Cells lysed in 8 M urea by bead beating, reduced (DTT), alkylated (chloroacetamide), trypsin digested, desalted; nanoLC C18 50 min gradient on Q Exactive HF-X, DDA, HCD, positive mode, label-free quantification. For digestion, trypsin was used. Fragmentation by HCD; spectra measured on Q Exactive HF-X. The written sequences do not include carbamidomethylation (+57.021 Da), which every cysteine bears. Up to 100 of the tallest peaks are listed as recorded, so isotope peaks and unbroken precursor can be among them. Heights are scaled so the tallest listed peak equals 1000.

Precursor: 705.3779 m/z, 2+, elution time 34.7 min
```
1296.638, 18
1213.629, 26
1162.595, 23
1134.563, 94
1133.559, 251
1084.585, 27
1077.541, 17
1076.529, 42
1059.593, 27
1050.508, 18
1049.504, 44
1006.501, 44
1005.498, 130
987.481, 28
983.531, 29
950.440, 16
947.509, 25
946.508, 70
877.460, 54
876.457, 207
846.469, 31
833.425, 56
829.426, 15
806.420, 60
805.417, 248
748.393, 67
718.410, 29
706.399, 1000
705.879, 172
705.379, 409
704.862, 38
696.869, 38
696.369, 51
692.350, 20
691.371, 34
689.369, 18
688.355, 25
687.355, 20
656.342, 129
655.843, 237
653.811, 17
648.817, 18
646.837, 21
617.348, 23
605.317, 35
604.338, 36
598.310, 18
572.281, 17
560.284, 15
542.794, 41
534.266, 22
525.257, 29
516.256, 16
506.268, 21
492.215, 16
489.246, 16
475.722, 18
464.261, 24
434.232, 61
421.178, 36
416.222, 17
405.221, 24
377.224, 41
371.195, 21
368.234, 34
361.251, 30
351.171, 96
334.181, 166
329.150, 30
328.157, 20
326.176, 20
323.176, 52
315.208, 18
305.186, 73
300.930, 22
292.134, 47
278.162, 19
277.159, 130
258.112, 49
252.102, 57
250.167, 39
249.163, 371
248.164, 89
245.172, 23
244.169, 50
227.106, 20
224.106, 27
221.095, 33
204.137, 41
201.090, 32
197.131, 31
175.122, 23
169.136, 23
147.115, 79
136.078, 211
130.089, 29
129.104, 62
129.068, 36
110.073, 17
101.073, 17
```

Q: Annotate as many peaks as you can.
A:
ion	m/z
y1	147.12
y2	248.16
y3	361.25
y5	605.32
y6	718.41
y7	846.47
y8	983.53
y9	1084.59
y9^2+	542.79
y10	1213.63
y11^2+	655.84
b2	197.13
b3	326.18
b6	692.35
b9	1049.50
b9^2+	525.26
b10	1162.60
y1-H2O	129.10
y1-NH3	130.09
y10-H2O^2+	598.31
y11-H2O^2+	646.84
b9-H2O^2+	516.26
a2	169.14
prec-H2O^2+	696.37
prec^2+	705.38
internal-PET	328.16
Q immonium	101.07
H immonium	110.07
y11^2+ iso1	656.34
prec-H2O^2+ iso1	696.87
prec^2+ iso1	705.88
b9 iso1	1050.51

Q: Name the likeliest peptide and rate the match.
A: VPETHQIEDITK (confidence 99%)